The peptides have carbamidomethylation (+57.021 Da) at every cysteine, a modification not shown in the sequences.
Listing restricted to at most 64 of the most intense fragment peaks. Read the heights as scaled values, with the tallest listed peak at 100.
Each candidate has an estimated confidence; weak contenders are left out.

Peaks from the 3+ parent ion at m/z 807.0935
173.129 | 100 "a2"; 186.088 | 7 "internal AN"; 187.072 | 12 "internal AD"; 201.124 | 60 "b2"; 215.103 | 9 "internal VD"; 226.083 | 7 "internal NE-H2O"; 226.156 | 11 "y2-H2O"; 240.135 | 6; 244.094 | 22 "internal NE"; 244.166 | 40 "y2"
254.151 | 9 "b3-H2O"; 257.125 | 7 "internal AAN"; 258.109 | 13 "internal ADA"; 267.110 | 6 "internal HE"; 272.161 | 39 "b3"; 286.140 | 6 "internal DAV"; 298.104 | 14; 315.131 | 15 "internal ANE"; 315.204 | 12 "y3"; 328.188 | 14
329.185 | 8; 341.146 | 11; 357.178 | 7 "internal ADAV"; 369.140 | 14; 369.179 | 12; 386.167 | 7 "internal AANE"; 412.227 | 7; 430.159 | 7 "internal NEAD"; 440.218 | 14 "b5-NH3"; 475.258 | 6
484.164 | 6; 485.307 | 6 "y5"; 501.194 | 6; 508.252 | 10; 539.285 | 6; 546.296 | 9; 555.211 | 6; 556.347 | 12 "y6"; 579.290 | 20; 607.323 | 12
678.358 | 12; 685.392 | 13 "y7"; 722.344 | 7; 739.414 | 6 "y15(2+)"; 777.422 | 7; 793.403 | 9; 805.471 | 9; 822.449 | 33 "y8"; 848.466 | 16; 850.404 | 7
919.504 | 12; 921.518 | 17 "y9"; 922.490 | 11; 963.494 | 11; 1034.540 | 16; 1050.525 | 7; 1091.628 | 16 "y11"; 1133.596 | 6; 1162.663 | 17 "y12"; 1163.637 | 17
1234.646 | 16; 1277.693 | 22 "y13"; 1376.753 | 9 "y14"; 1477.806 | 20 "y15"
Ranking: {"SIAANEADAVTVDAGLVHEAGLAPK": "99%"}
Mods: none; Formula: C104H171N29O37; Error: +8.1 ppm; Explained intensity: 64%; Cleavages seen: 14 of 24; Source protein: Transferrin-like domain-containing protein (Tf, H0UWJ0); Position in protein: 70-94; Protein's organism: Cavia porcellus; Residues whose order the peaks leave open: S1-I2, A4-V10, G15-L16, G21-L22, P24-K25

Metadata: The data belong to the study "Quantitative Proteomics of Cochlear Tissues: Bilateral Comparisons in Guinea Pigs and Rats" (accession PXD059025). The study covers Rattus norvegicus and Cavia porcellus. Enzyme used for proteolysis: trypsin. Fragmentation was carried out by HCD, with Q Exactive as the instrument.